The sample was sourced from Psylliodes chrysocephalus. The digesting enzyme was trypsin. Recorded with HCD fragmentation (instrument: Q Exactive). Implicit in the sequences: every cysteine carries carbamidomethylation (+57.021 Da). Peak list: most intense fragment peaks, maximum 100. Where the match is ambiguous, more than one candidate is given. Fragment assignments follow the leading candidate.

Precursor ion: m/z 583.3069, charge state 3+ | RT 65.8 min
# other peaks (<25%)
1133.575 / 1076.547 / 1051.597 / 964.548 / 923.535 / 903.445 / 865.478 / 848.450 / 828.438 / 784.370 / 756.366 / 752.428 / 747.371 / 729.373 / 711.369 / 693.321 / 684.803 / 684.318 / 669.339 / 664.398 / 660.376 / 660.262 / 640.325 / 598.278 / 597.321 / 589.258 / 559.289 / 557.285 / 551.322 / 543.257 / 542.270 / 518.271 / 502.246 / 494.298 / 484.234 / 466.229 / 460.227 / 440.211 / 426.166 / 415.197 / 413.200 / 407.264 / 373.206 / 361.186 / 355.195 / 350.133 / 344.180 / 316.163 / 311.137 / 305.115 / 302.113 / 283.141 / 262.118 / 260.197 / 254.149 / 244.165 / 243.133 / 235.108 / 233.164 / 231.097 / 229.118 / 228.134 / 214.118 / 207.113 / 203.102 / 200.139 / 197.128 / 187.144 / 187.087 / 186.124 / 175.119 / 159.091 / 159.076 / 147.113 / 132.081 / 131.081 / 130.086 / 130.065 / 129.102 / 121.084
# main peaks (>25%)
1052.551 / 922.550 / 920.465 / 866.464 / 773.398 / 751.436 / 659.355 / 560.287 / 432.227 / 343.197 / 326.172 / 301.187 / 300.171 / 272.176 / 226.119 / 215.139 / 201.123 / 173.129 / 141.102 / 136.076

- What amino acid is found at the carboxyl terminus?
  The residue is lysine (K).

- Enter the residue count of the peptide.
  Length: 17 residues.

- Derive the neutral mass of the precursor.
  The expression (m/z − 1.00728) × 3 evaluates to 1746.899 Da.

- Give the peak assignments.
  y1+ (147.11); y2+ (244.17); y3+ (301.19); y4+ (432.23); y5+ (560.29); y6+ (659.36); y7+ (773.40); y8+ (920.47); y10+ (1076.55); y11+ (1133.58); b2+ (159.08); b4+ (373.21); b5+ (502.25); b8+ (729.37); b9+ (828.44); y1-H2O+ (129.10); y1-NH3+ (130.09); y4-NH3+ (415.20); y5-NH3+ (543.26); y7-NH3+ (756.37); y8-NH3+ (903.45); b3-H2O+ (254.15); b4-H2O+ (355.20); b5-H2O+ (484.23); b6-H2O+ (597.32); b8-H2O+ (711.37); a2+ (131.08); int GGV (214.12); int LGG (228.13); int ITE-H2O (326.17); int ITE (344.18); int VFN (361.19)

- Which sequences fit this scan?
  ASITELGGVFNVQMGPK, 0.99

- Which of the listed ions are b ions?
  b2, b4, b5, b8 and b9.

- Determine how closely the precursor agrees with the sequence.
  +0.8 ppm, based on a calculated m/z of 583.3064.